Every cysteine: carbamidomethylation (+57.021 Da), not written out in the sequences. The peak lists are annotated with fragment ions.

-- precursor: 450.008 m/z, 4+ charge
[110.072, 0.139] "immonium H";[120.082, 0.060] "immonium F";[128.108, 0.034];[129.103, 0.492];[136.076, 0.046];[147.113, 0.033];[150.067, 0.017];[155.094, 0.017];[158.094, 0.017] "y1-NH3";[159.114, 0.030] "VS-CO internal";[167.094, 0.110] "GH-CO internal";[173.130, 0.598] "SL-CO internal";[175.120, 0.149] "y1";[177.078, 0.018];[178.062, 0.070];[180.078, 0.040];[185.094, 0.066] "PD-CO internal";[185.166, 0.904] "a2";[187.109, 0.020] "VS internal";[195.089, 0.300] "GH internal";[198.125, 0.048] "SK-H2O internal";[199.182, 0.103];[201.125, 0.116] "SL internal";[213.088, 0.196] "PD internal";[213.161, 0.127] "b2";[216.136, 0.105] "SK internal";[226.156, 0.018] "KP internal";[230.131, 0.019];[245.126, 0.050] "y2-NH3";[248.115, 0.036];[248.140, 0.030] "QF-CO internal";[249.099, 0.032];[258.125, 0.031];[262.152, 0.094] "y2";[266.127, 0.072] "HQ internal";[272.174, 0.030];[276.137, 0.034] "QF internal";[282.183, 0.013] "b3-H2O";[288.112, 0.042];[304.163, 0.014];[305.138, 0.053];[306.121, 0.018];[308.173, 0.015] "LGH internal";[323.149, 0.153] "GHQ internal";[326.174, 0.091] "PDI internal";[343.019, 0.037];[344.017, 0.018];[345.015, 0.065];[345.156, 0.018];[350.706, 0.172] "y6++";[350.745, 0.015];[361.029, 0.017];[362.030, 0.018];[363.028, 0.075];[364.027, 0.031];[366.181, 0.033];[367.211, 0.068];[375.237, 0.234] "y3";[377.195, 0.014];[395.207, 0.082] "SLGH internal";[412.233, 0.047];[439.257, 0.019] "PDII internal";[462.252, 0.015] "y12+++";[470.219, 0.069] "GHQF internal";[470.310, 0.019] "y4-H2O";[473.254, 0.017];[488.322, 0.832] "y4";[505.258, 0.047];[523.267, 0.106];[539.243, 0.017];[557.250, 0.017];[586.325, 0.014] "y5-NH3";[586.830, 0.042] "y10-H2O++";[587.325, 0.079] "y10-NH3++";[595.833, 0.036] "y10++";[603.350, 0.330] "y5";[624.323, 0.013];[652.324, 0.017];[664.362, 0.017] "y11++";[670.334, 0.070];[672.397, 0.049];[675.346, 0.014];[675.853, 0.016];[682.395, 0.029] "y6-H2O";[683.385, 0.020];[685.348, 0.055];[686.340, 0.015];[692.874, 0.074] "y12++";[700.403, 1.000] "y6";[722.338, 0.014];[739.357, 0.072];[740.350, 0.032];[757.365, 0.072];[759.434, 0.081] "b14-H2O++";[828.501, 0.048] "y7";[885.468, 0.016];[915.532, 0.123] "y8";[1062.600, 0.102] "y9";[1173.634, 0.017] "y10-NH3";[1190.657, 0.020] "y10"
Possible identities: {"LVSLGHQFSKPDIISR": 0.99}
Mods: none
Monoisotopic mass: 1795.9945 Da
Matched intensity: 75%
Cleavages seen: 13 of 15
Species: Homo sapiens
Order not shown by the fragments: L1-V2, S3-L4

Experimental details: Species: Homo sapiens. The experiment used HCD for fragmentation.